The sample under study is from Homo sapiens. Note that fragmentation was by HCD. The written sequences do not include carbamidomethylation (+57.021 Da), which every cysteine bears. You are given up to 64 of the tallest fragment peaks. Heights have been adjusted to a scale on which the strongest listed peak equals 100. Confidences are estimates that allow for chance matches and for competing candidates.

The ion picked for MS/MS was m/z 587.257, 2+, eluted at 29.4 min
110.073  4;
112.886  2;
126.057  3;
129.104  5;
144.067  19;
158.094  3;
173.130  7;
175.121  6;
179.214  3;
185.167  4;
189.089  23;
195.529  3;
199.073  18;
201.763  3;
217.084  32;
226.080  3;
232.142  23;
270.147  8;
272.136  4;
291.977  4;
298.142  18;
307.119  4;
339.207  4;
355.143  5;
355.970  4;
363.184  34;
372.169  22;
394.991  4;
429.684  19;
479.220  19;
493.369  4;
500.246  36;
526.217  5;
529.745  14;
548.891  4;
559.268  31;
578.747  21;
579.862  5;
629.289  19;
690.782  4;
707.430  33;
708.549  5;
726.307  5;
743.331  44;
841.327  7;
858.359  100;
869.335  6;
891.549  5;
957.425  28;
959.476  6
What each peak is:
mz,ion
110.073,imm(H)
158.094,y1-NH3
175.121,y1
189.089,a2
199.073,b2-H2O
217.084,b2
232.142,y2
298.142,b3-H2O
363.184,y3
372.169,y6 2+
429.684,y7 2+
479.220,y8 2+
500.246,y4
529.745,y9 2+
578.747,precursor-NH3 2+
629.289,y5
726.307,y6-NH3
743.331,y6
841.327,y7-NH3
858.359,y7
957.425,y8
Matches:
1) DTVDNEHMGR, probability 99%
Modifications: none | Molecular formula: C45H72N16O19S | Calculated mass: 1172.4880 Da | Matched intensity: 72% | Source protein: E3 ubiquitin-protein ligase PPP1R11 (PPP1R11, O60927) | Position in protein: 46-55 | Measured neutral mass: 1172.499 Da | Order not shown by the fragments: none